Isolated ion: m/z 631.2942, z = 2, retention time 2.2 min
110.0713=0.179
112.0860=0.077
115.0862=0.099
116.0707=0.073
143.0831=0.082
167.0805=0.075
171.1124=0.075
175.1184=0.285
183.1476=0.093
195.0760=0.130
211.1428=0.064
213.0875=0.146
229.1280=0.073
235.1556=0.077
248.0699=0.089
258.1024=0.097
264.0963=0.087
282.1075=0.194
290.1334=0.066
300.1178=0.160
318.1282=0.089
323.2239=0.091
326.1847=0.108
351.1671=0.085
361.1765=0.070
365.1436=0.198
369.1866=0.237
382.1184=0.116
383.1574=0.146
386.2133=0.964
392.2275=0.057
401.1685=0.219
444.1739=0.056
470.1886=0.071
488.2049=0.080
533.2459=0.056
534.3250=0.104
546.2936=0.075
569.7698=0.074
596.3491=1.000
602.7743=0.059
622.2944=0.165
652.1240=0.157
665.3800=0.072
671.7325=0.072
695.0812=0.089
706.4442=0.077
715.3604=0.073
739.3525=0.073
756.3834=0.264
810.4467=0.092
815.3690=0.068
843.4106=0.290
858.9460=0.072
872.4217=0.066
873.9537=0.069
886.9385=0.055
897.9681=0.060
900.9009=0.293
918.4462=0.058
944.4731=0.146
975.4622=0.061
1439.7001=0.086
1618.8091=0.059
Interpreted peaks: 112.0860 immonium R-NH3, 175.1184 y1, 183.1476 PI-CO internal, 211.1428 PI internal, 213.0875 b2-H2O, 248.0699 SC[+57.0215] internal, 290.1334 a3, 300.1178 b3-H2O, 318.1282 b3, 369.1866 y4-NH3, 386.2133 y4, 401.1685 b4-H2O, 596.3491 y6, 622.2944 precursor-H2O 2+, 739.3525 y7-NH3, 756.3834 y7, 843.4106 y8
Peptide matches: {"[+42.0106]-STSTSC[+57.0215]PIPGGR": "confident"}
Mods: acetylation on the N-terminus and carbamidomethylation on C6; Molecular formula: C50H84N16O20S; Bonds covered: 6 of 11; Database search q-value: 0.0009; Taxon: Homo sapiens

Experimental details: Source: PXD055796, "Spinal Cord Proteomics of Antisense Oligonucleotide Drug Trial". Biological source: Homo sapiens. Protein cleavage by trypsin. Instrument and fragmentation method: Orbitrap Astral, HCD.